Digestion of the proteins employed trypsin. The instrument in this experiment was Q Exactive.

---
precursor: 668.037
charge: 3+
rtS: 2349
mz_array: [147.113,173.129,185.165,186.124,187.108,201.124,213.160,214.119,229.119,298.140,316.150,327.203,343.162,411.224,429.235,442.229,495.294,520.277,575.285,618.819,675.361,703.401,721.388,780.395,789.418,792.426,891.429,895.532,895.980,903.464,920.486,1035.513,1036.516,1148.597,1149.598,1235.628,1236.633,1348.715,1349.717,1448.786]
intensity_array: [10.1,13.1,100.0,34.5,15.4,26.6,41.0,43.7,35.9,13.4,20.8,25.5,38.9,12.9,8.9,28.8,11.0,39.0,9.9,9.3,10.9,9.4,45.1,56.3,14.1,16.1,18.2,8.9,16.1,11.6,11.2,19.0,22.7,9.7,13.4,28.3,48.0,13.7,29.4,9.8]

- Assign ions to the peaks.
  185.165 -> a2; 721.388 -> y6; 214.119 -> int VN; 213.160 -> b2; 343.162 -> int NVE; 229.119 -> int VE; 186.124 -> int VN-CO; 442.229 -> int VNVE; 1235.628 -> y11; 201.124 -> int IS; 327.203 -> b3; 1036.516 -> y9 13C; 316.150 -> int SLD; 1035.513 -> y9; 792.426 -> y7; 1348.715 -> y12; 298.140 -> int APE; 1149.598 -> y10 13C; 173.129 -> int IS-CO; 903.464 -> y8-NH3; 920.486 -> y8; 495.294 -> y4; 147.113 -> y1; 575.285 -> int PEGYK; 1148.597 -> y10; 429.235 -> int EVIS

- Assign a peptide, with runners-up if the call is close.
  IVNVEVISLDQAPEGYKK
Reliability: 99%

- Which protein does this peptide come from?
  Formaldehyde dehydrogenase, glutathione-independent (fdhA, A0AA88YZV6, Burkholderia cepacia), residues 362 to 379; the same sequence is also encoded elsewhere (other genes: 2).